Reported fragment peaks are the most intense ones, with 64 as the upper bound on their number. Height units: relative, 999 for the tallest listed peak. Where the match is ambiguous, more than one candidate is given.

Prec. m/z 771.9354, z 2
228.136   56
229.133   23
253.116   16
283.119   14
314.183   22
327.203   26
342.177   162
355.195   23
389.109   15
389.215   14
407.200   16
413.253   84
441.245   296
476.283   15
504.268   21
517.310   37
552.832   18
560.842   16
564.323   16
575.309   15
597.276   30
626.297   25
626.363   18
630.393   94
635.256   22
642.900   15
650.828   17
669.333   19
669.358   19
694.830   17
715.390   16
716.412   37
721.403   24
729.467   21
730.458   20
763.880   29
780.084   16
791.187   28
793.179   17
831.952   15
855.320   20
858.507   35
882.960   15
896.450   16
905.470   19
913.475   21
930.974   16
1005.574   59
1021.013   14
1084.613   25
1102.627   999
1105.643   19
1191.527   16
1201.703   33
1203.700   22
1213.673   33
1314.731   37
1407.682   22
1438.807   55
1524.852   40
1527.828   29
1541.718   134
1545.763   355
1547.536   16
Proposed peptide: NLNVPFEVIK[+86.0368]QR
Posterior probability: 90%
Calculated monoisotopic mass: 1541.8566 Da; Backbone bonds with an ion: 8 of 11; Protein: GTP:AMP phosphotransferase AK3, mitochondrial (Ak3, Q9WTP7); Measured neutral mass: 1541.856 Da; Cleavage: one end was not made by the enzyme
Assignments: 228.14 is b2, 314.18 is a3, 327.20 is internal LNV, 342.18 is b3, 413.25 is a4, 441.25 is b4, 517.31 is y3, 630.39 is y4, 729.47 is y5, 858.51 is y6, 896.45 is b8-NH3, 913.48 is b8, 1005.57 is y7, 1084.61 is y8-H2O, 1102.63 is y8, 1201.70 is y9

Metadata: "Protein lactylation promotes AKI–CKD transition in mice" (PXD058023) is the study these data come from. Material from Mus musculus was analysed. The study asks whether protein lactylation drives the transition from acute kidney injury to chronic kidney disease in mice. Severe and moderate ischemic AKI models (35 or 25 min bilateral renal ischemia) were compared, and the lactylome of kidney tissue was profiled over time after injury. Digest: trypsin. Instrument | timsTOF Pro. Processing: isotope clusters collapsed and converted to charge 1; other peaks left as measured.